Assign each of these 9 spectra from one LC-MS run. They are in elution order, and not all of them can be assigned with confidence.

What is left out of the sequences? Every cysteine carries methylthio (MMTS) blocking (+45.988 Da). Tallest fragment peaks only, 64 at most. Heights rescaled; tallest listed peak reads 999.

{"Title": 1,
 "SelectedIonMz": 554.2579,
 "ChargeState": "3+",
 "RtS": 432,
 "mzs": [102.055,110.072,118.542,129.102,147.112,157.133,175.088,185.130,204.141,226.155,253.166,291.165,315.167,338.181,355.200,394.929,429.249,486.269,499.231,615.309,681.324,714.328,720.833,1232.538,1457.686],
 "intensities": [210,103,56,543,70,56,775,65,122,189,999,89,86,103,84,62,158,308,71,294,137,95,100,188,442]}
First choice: AMPKEEETEEGPQGK isolated at M+1
Assignment confidence: probable, 90%
PTMs: none; Chemical formula: C68H110N18O28S; Monoisotopic mass: 1658.7458 Da; Measured neutral mass: 1659.752 Da (M+1 peak)
Labelled peaks:
| m/z | ion |
|---|---|
| 147.112 | y1 |
| 429.249 | y4 |
| 486.269 | y5 |
| 615.309 | y6 |
| 1232.538 | y11 |
| 1457.686 | y13 |
| 129.102 | y1-H2O |
| 315.167 | y3-NH3 |
| 720.833 | y13-NH3++ |
| 175.088 | a2 |
| 226.155 | internal PK |
| 355.200 | internal PKE |
| 102.055 | imm E |

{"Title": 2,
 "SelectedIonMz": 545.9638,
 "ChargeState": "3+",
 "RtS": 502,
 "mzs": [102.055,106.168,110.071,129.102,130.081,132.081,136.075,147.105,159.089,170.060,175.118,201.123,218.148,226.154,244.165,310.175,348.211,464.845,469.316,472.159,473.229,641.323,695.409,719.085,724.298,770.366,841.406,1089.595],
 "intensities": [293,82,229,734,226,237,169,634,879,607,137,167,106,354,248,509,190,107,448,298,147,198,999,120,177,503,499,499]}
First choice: KEQSPAEAVPEPKPK isolated at M+1
Assignment confidence: confident, 99%
PTMs: none; Chemical formula: C72H119N19O24; Monoisotopic mass: 1633.8675 Da; Measured neutral mass: 1634.870 Da (M+1 peak)
Labelled peaks:
| m/z | ion |
|---|---|
| 244.165 | y2 |
| 469.316 | y4 |
| 695.409 | y6 |
| 348.211 | y6++ |
| 473.229 | b4 |
| 641.323 | b6 |
| 770.366 | b7 |
| 841.406 | b8 |
| 129.102 | y1-H2O |
| 226.154 | y2-H2O |
| 102.055 | imm E |

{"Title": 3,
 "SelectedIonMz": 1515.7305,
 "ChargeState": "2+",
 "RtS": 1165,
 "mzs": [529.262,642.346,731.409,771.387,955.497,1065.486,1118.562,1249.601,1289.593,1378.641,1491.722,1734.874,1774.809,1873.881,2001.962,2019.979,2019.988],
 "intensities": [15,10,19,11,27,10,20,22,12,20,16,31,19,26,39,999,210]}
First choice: EDAM[+15.9949]LEYLKIAQDLEMYGVNYFDIK isolated at M+3
Assignment confidence: probable, 90%
PTMs: oxidation on M4; Chemical formula: C137H207N29O44S2; Monoisotopic mass: 3026.4293 Da; Measured neutral mass: 3029.446 Da (M+3 peak)
Labelled peaks:
| m/z | ion |
|---|---|
| 955.497 | y8 |
| 1118.562 | y9 |
| 1249.601 | y10 |
| 1378.641 | y11 |
| 1491.722 | y12 |
| 1065.486 | b18++ |

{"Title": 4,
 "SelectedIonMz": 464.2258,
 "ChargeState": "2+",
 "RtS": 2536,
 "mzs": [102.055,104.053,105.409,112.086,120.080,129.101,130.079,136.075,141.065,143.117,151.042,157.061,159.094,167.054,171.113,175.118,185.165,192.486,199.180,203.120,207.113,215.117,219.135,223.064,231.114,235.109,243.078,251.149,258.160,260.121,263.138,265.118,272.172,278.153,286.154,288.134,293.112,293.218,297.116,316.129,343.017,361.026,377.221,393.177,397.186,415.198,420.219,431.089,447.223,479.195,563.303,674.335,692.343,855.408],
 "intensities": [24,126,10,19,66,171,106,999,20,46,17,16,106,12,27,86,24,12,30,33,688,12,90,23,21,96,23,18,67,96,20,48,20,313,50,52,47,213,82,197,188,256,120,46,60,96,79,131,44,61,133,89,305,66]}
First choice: AYEWVMK isolated at M+1
Assignment confidence: confident, 99%
PTMs: none; Chemical formula: C44H63N9O11S; Monoisotopic mass: 925.4368 Da; Measured neutral mass: 926.437 Da (M+1 peak)
Labelled peaks:
| m/z | ion |
|---|---|
| 278.153 | y2 |
| 377.221 | y3 |
| 563.303 | y4 |
| 692.343 | y5 |
| 855.408 | y6 |
| 235.109 | b2 |
| 129.101 | y1-H2O |
| 674.335 | y5-H2O |
| 207.113 | a2 |
| 203.120 | internal VM-CO |
| 231.114 | internal VM |
| 258.160 | internal WV-CO |
| 265.118 | internal YE-CO |
| 286.154 | internal WV |
| 288.134 | internal EW-CO |
| 293.112 | internal YE |
| 316.129 | internal EW |
| 397.186 | internal EWV-H2O |
| 415.198 | internal EWV |
| 479.195 | internal YEW |
| 102.055 | imm E |
| 104.053 | imm M |
| 136.075 | imm Y |
| 159.094 | imm W |

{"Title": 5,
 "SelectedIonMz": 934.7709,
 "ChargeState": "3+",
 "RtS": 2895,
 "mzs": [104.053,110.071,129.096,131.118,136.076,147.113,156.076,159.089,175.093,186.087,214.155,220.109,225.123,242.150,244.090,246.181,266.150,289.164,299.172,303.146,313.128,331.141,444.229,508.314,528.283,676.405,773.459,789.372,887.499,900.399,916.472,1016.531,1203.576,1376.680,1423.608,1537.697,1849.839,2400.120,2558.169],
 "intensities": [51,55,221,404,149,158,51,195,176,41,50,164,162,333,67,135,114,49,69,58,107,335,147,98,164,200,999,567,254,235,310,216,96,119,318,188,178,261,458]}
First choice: LQGTWNEMGDKYNNM[+15.9949]ETPPAYVVK isolated at M+1
Assignment confidence: likely, 65%
Alternative assignments: LQGTWNEM[+15.9949]GDKYNNMETPPAYVVK isolated at M+1 [unlikely, 25%]; anything else [unlikely, 10%]
Measured neutral mass: 2801.291 Da (M+1 peak)
Labelled peaks under the best match:
| m/z | ion |
|---|---|
| 147.113 | y1 |
| 246.181 | y2 |
| 508.314 | y4 |
| 676.405 | y6 |
| 773.459 | y7 |
| 242.150 | b2 |
| 299.172 | b3 |
| 225.123 | b2-NH3 |
| 214.155 | a2 |
| 266.150 | internal PPA |
| 528.283 | internal PPAYV |
| 104.053 | imm M |
| 136.076 | imm Y |
| 159.089 | imm W |

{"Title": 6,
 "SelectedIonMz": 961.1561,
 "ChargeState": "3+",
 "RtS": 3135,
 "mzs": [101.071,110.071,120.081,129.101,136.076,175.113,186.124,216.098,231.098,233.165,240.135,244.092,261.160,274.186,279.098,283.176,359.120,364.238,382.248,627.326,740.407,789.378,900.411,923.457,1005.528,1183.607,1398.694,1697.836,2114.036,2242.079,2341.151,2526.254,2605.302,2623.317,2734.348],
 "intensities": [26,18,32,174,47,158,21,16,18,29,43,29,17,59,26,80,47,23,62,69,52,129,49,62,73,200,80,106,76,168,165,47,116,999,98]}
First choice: KEPGKVQELTMQLFMDHQLHSEVR isolated at M+1
Assignment confidence: probable, 90%
PTMs: none; Chemical formula: C125H202N36O38S2; Monoisotopic mass: 2879.4422 Da; Measured neutral mass: 2880.446 Da (M+1 peak)
Labelled peaks:
| m/z | ion |
|---|---|
| 274.186 | y2 |
| 627.326 | y5 |
| 740.407 | y6 |
| 1005.528 | y8 |
| 2114.036 | y17 |
| 2242.079 | y18 |
| 2341.151 | y19 |
| 2526.254 | y21 |
| 2623.317 | y22 |
| 2605.302 | y22-H2O |
| 2734.348 | y23-H2O |
| 240.135 | b2-H2O |
| 186.124 | internal GK |
| 233.165 | internal LF-CO |
| 261.160 | internal LF |
| 283.176 | internal PGK |
| 382.248 | internal PGKV |
| 101.071 | imm Q |
| 110.071 | imm H |
| 120.081 | imm F |

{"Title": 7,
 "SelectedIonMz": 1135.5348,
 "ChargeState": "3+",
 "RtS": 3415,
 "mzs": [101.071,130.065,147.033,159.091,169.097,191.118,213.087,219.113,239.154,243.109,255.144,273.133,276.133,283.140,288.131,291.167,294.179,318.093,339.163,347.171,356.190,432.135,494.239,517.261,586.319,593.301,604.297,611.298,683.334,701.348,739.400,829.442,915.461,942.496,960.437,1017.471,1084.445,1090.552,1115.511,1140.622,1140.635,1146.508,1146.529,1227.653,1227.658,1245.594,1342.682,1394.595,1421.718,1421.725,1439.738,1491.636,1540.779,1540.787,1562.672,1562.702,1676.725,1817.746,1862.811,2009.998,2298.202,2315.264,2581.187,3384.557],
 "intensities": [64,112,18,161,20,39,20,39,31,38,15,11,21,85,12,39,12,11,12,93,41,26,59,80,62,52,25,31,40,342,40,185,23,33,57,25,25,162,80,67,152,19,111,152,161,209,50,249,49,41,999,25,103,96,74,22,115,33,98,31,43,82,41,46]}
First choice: AFQFVETHGEVCPANWTPDSPTIKPSPEGSK isolated at M+2
Assignment confidence: confident, 99%
PTMs: only the fixed ones; Chemical formula: C151H224N38O48S2; Monoisotopic mass: 3401.5697 Da; Measured neutral mass: 3403.583 Da (M+2 peak)
Labelled peaks:
| m/z | ion |
|---|---|
| 291.167 | y3 |
| 517.261 | y5 |
| 604.297 | y6 |
| 701.348 | y7 |
| 829.442 | y8 |
| 1140.622 | y11 |
| 1227.658 | y12 |
| 1342.682 | y13 |
| 1439.738 | y14 |
| 1540.787 | y15 |
| 219.113 | b2 |
| 347.171 | b3 |
| 494.239 | b4 |
| 593.301 | b5 |
| 1017.471 | b9 |
| 1146.529 | b10 |
| 1245.594 | b11 |
| 1394.595 | b12 |
| 1491.636 | b13 |
| 1562.672 | b14 |
| 1676.725 | b15 |
| 1862.811 | b16 |
| 683.334 | y7-H2O |
| 1421.725 | y14-H2O |
| 191.118 | a2 |
| 169.097 | internal PA |
| 213.087 | internal PD |
| 276.133 | internal FQ |
| 283.140 | internal PAN |
| 318.093 | internal CPA |
| 432.135 | internal CPAN |
| 101.071 | imm Q |
| 159.091 | imm W |

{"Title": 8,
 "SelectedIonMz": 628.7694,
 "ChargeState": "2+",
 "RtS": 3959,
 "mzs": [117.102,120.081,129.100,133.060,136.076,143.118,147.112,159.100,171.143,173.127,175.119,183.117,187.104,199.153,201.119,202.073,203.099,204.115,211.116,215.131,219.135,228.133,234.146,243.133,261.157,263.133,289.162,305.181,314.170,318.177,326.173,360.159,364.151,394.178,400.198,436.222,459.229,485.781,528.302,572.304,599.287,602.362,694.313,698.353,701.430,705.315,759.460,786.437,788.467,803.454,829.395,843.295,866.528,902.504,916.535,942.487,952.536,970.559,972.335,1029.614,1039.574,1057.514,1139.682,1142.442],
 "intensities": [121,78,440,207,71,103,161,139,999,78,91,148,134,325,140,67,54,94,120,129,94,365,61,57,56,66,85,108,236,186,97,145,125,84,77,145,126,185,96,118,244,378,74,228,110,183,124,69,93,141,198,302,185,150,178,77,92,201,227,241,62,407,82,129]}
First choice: LGLECNCLGGGK isolated at M+1
Assignment confidence: probable, 90%
PTMs: only the fixed ones; Chemical formula: C49H86N14O16S4; Monoisotopic mass: 1254.5229 Da; Measured neutral mass: 1255.524 Da (M+1 peak)
Labelled peaks:
| m/z | ion |
|---|---|
| 147.112 | y1 |
| 261.157 | y3 |
| 318.177 | y4 |
| 694.313 | y7 |
| 843.295 | y8 |
| 972.335 | y9 |
| 1142.442 | y11 |
| 129.100 | y1-H2O |
| 143.118 | a2 |

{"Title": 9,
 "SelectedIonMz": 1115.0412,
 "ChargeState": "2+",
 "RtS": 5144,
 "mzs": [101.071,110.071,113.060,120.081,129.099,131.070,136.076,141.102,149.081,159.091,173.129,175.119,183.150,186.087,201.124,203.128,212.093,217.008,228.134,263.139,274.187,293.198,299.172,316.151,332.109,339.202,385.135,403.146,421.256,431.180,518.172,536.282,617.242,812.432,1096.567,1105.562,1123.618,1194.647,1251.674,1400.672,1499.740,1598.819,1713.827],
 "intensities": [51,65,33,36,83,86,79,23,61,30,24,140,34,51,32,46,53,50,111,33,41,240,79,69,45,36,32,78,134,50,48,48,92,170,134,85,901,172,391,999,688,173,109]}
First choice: INADTDVVCGAPTIYLDFVR isolated at M+1
Assignment confidence: confident, 99%
PTMs: only the fixed ones; Chemical formula: C98H154N24O31S2; Monoisotopic mass: 2227.0653 Da; Measured neutral mass: 2228.068 Da (M+1 peak)
Labelled peaks:
| m/z | ion |
|---|---|
| 175.119 | y1 |
| 274.187 | y2 |
| 421.256 | y3 |
| 536.282 | y4 |
| 812.432 | y6 |
| 1123.618 | y9 |
| 1194.647 | y10 |
| 1251.674 | y11 |
| 1400.672 | y12 |
| 1499.740 | y13 |
| 1598.819 | y14 |
| 1713.827 | y15 |
| 228.134 | b2 |
| 299.172 | b3 |
| 186.087 | internal NA |
| 316.151 | internal TDV |
| 332.109 | internal DTD |
| 403.146 | internal ADTD |
| 431.180 | internal DTDV |
| 120.081 | imm F |
| 136.076 | imm Y |

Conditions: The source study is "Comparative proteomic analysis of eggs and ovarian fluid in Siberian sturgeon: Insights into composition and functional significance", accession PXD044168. The material is from Acipenser baerii. Proteins were proteolysed with trypsin. Spectra were acquired on Orbitrap Exploris 480.